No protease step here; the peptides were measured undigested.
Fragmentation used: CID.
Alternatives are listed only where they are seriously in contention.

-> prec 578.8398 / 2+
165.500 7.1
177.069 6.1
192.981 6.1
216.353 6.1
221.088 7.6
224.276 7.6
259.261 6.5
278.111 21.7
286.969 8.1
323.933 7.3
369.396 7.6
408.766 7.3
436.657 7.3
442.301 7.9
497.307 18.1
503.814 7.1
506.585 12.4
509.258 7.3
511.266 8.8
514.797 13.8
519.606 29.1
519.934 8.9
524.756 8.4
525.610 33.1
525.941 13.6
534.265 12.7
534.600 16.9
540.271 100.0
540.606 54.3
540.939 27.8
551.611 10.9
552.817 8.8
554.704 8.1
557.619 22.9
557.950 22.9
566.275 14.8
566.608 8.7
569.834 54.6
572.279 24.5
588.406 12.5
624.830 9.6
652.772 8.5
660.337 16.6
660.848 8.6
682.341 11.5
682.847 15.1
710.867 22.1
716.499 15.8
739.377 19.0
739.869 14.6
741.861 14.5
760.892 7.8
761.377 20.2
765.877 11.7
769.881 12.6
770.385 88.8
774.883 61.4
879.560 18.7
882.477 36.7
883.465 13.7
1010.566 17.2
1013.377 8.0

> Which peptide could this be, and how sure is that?
- YNYKTIVKK 99%

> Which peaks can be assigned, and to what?
588.406 y(5) | 716.499 y(6) +K | 879.560 y(7) +Y | 497.307 y(8) 2+ +N | 278.111 b(2) +YN | 882.477 b(7) | 1010.566 b(8) +K | 569.834 precursor-H2O 2+

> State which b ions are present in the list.
b2, b7 and b8.

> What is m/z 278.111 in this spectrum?
The identity of the m/z 278.111 peak is b(2): the first 2 residues (YN), charge 1+.

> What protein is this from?
Zinc finger protein 770 (ZNF770, Q6IQ21), residues 330 to 338.

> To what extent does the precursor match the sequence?
Calculated m/z: 578.8399; error: -0.1 ppm.